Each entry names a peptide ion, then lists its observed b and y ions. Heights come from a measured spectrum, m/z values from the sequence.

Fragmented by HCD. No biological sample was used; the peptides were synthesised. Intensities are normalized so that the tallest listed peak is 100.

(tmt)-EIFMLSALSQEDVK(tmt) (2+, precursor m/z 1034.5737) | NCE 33
Masse 359.2128, Int. 84 b1
Masse 376.2757, Int. 51 y1
Masse 472.2969, Int. 69 b2
Masse 475.3441, Int. 100 y2
Masse 590.3711, Int. 14 y3
Masse 619.3653, Int. 71 b3
Masse 719.4137, Int. 10 y4
Masse 750.4058, Int. 73 b4
Masse 847.4723, Int. 14 y5
Masse 863.4898, Int. 52 b5
Masse 934.5043, Int. 57 y6
Masse 950.5219, Int. 37 b6
Masse 1021.5590, Int. 11 b7
Masse 1047.5884, Int. 11 y7
Masse 1118.6255, Int. 15 y8
Masse 1134.6431, Int. 11 b8
Masse 1205.6575, Int. 31 y9
Masse 1318.7416, Int. 17 y10

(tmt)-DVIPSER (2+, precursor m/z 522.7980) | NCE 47
Masse 175.1190, Int. 82 y1
Masse 304.1616, Int. 6 y2
Masse 345.1971, Int. 85 b1
Masse 391.1936, Int. 2 y3
Masse 444.2656, Int. 100 b2
Masse 488.2463, Int. 30 y4
Masse 557.3496, Int. 53 b3
Masse 601.3304, Int. 7 y5
Masse 654.4024, Int. 3 b4
Masse 700.3988, Int. 29 y6
Masse 741.4344, Int. 3 b5

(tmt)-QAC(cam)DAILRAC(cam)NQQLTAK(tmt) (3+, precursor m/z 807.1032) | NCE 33
Masse 358.2288, Int. 77 b1
Masse 376.2757, Int. 66 y1
Masse 429.2659, Int. 28 b2
Masse 447.3128, Int. 55 y2
Masse 548.3605, Int. 66 y3
Masse 579.3185, Int. 7 b8^2+
Masse 589.2966, Int. 12 b3
Masse 614.8371, Int. 2 b9^2+
Masse 661.4446, Int. 36 y4
Masse 694.8524, Int. 3 b10^2+
Masse 704.3235, Int. 100 b4
Masse 709.8904, Int. 3 y10^2+
Masse 751.8739, Int. 6 b11^2+
Masse 766.4324, Int. 7 y11^2+
Masse 775.3606, Int. 74 b5
Masse 789.5032, Int. 17 y5
Masse 815.9032, Int. 9 b12^2+
Masse 822.9745, Int. 3 y12^2+
Masse 858.4930, Int. 55 y13^2+
Masse 879.9325, Int. 22 b13^2+
Masse 888.4446, Int. 65 b6
Masse 916.0065, Int. 5 y14^2+
Masse 917.5618, Int. 8 y6
Masse 936.4745, Int. 13 b14^2+
Masse 986.9984, Int. 12 b15^2+
Masse 996.0219, Int. 10 y15^2+
Masse 1001.5287, Int. 25 b7
Masse 1022.5169, Int. 8 b16^2+
Masse 1031.5404, Int. 34 y16^2+
Masse 1157.6299, Int. 3 b8
Masse 1191.6354, Int. 7 y8
Masse 1262.6725, Int. 14 y9
Masse 1502.7405, Int. 3 b11

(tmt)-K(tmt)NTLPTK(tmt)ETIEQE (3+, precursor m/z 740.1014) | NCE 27
Masse 148.0604, Int. 7 y1
Masse 276.1190, Int. 9 y2
Masse 294.2177, Int. 5 b1^2+
Masse 351.2392, Int. 3 b2^2+
Masse 401.7630, Int. 33 b3^2+
Masse 405.1616, Int. 5 y3
Masse 458.3050, Int. 100 b4^2+
Masse 506.8314, Int. 3 b5^2+
Masse 557.3552, Int. 3 b6^2+
Masse 587.4281, Int. 3 b1
Masse 652.3508, Int. 12 y9^2+
Masse 701.4710, Int. 1 b2
Masse 708.8928, Int. 5 y10^2+
Masse 735.9842, Int. 10 b7^2+
Masse 748.3359, Int. 1 y6
Masse 800.5055, Int. 10 b8^2+
Masse 802.5187, Int. 2 b3
Masse 851.0294, Int. 14 b9^2+
Masse 907.5714, Int. 20 b10^2+
Masse 915.6028, Int. 11 b4
Masse 972.0927, Int. 23 b11^2+
Masse 1036.1219, Int. 4 b12^2+
Masse 1105.5939, Int. 2 y7
Masse 1206.6415, Int. 2 y8
Masse 1303.6943, Int. 27 y9
Masse 1416.7783, Int. 1 y10

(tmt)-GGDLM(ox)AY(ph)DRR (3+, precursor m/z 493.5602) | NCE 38
Masse 166.1137, Int. 60 y2^2+
Masse 175.1190, Int. 20 y1
Masse 223.6271, Int. 5 y3^2+
Masse 287.1917, Int. 2 b1
Masse 331.2201, Int. 10 y2
Masse 344.2131, Int. 4 b2
Masse 345.1420, Int. 3 y4^2+
Masse 380.6605, Int. 10 y5^2+
Masse 446.2470, Int. 4 y3
Masse 454.1782, Int. 1 y6^2+
Masse 459.2401, Int. 100 b3
Masse 510.7202, Int. 3 y7^2+
Masse 572.3242, Int. 37 b4
Masse 652.7808, Int. 2 b9^2+
Masse 689.2767, Int. 8 y4
Masse 719.3596, Int. 2 b5
Masse 760.3138, Int. 11 y5

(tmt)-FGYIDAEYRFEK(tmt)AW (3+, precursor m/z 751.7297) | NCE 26
Masse 205.0972, Int. 1 y1
Masse 377.2386, Int. 5 b1
Masse 597.3234, Int. 2 b3
Masse 614.8375, Int. 75 y7^2+
Masse 633.3922, Int. 4 y3
Masse 672.8429, Int. 5 b9^2+
Masse 710.4075, Int. 3 b4
Masse 714.8773, Int. 100 y9^2+
Masse 746.3771, Int. 14 b10^2+
Masse 762.4348, Int. 2 y4
Masse 772.3907, Int. 2 y10^2+
Masse 810.8984, Int. 4 b11^2+
Masse 825.4344, Int. 37 b5
Masse 896.4716, Int. 1 b6
Masse 909.5032, Int. 2 y5
Masse 938.9752, Int. 4 y13^2+
Masse 1025.5142, Int. 16 b7

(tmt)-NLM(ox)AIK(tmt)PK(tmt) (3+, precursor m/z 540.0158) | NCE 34
Masse 344.2131, Int. 29 b1
Masse 376.2757, Int. 11 y1
Masse 415.7968, Int. 22 y3^2+
Masse 457.2972, Int. 19 b2
Masse 472.3389, Int. 17 y4^2+
Masse 473.3285, Int. 100 y2
Masse 507.8574, Int. 28 y5^2+
Masse 573.3595, Int. 49 b6^2+
Masse 581.3751, Int. 12 y6^2+
Masse 637.9172, Int. 14 y7^2+
Masse 675.3697, Int. 8 b4
Masse 788.4538, Int. 11 b5
Masse 830.5864, Int. 5 y3

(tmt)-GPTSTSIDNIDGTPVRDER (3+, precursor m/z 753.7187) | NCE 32
Masse 175.1190, Int. 17 y1
Masse 287.1917, Int. 6 b1
Masse 288.1484, Int. 1 y4^2+
Masse 304.1616, Int. 100 y2
Masse 386.2090, Int. 4 y6^2+
Masse 419.1885, Int. 2 y3
Masse 465.2436, Int. 62 y8^2+
Masse 485.2921, Int. 2 b3
Masse 522.7571, Int. 2 y9^2+
Masse 572.3242, Int. 3 b4
Masse 636.3206, Int. 24 y11^2+
Masse 673.3718, Int. 5 b5
Masse 693.8340, Int. 1 y12^2+
Masse 760.4039, Int. 8 b6
Masse 771.4108, Int. 2 y6
Masse 873.4879, Int. 5 b7
Masse 887.9319, Int. 1 y16^2+
Masse 920.9838, Int. 3 b16^2+
Masse 929.4799, Int. 5 y8
Masse 978.4972, Int. 87 b17^2+
Masse 986.9822, Int. 4 y18^2+
Masse 988.5148, Int. 20 b8
Masse 1043.0186, Int. 9 b18^2+
Masse 1044.5068, Int. 4 y9
Masse 1102.5577, Int. 7 b9
Masse 1215.6418, Int. 2 b10
Masse 1330.6688, Int. 20 b11

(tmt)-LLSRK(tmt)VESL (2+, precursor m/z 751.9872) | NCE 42
Masse 132.1019, Int. 4 y1
Masse 219.1339, Int. 4 y2
Masse 343.2543, Int. 100 b1
Masse 350.2394, Int. 4 b4^2+
Masse 456.3383, Int. 46 b2
Masse 480.8056, Int. 4 y6^2+
Masse 524.3217, Int. 6 y7^2+
Masse 528.8683, Int. 14 b5^2+
Masse 543.3704, Int. 23 b3
Masse 578.4025, Int. 15 b6^2+
Masse 580.8636, Int. 7 y8^2+
Masse 642.9238, Int. 60 b7^2+
Masse 686.4398, Int. 32 b8^2+
Masse 699.4715, Int. 43 b4
Masse 804.5028, Int. 26 y5
Masse 1047.6360, Int. 16 y7
Masse 1160.7201, Int. 24 y8